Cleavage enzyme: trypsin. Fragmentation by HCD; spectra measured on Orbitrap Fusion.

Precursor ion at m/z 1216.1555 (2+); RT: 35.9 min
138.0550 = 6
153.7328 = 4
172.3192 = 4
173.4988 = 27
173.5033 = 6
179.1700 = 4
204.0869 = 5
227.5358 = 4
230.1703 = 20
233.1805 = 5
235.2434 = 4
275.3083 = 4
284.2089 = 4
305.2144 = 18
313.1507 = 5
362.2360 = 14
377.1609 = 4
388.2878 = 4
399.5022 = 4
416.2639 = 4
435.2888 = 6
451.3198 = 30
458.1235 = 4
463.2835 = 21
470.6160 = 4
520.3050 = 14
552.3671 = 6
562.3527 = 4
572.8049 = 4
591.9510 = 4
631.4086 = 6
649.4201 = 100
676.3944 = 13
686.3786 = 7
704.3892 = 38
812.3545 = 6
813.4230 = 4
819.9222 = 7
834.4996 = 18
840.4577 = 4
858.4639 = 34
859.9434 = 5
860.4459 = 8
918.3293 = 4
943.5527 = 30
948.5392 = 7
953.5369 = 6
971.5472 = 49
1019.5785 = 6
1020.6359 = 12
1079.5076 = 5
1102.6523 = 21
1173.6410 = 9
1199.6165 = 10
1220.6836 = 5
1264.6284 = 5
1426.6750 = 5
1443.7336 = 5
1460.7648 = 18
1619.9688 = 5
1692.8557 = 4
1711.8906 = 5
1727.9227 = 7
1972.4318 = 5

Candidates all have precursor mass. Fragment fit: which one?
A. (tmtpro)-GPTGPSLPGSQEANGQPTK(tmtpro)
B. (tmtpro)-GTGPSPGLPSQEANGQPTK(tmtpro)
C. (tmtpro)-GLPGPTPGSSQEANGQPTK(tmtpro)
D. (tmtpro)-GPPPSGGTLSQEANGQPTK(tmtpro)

Candidate B: (tmtpro)-GTGPSPGLPSQEANGQPTK(tmtpro). Matched fragment ions of the b and y series: 7 for A, 14 for B, 7 for C and 7 for D.

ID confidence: high
Peak assignments:
- 451.32: y1
- 552.37: y2
- 649.42: y3
- 834.50: y5
- 948.54: y6
- 1019.58: y7
- 1460.76: y11
- 1727.92: y14
- 362.24: b1
- 463.28: b2
- 520.31: b3
- 704.39: b5
- 858.46: b7
- 971.55: b8
- 631.41: y3-H2O
- 1443.73: y11-NH3
- 686.38: b5-H2O
- 840.46: b7-H2O
- 953.54: b8-H2O
- 435.29: a2
- 676.39: a5
- 943.55: a8
- 313.15: internal-PSQ
- 305.21: tag ion